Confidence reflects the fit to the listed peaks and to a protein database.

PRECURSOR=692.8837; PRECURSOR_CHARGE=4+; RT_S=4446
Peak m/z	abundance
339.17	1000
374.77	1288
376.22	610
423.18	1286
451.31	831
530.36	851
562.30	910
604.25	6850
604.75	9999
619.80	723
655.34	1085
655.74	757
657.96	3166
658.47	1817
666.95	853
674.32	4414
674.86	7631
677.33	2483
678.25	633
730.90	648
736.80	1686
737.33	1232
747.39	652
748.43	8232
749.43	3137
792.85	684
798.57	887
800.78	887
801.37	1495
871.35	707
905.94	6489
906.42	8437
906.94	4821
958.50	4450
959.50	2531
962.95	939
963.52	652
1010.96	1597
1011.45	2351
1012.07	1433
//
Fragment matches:
451.31: y1 +K[TMTpro]
619.80: y8++
655.34: y9++ +A
736.80: y10++ +Y
801.37: y11++ +Q
906.42: y13++ +PL
604.25: y13+++
1011.45: y15++ +PL
674.32: y15+++
747.39: y17+++ +FA
798.57: y19+++ +PG
376.22: b1 +[TMTpro]-A
530.36: b3 +PG
677.33: b4 +F
339.17: b4++
748.43: b5 +A
374.77: b5++
958.50: b7 +PL
423.18: b6++ or y4++
562.30: y2-NH3 or y7++
962.95: b16++ or y14++
678.25: b4 13C
749.43: b5 13C
959.50: b7 13C
Possible sequences: {"[TMTpro]-APGFAPLPLQYADHAAHQQK[TMTpro]": "confident, 99%"}
Modifications: a TMTpro tag on the N-terminus and a TMTpro tag on K20
Molecular formula: C115[13C]14H196N30[15N]4O33
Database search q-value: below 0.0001
From protein: Siderophore biosynthesis non-ribosomal peptide synthetase modules (KY5_3423, A0A291Q9R1)
Location: 1244-1263
Protein's organism: Streptomyces formicae
Neutral mass: 2767.506 Da

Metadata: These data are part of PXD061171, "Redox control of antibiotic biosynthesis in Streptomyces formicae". The sample material stems from Streptomyces formicae. The sample: material: whole-cell biomass; medium: SFM agar; time: 5 days growth. Digestion enzyme: trypsin. Instrument: Orbitrap Eclipse (fragmentation by CID). Expect fragment mass errors of up to 0.5 m/z.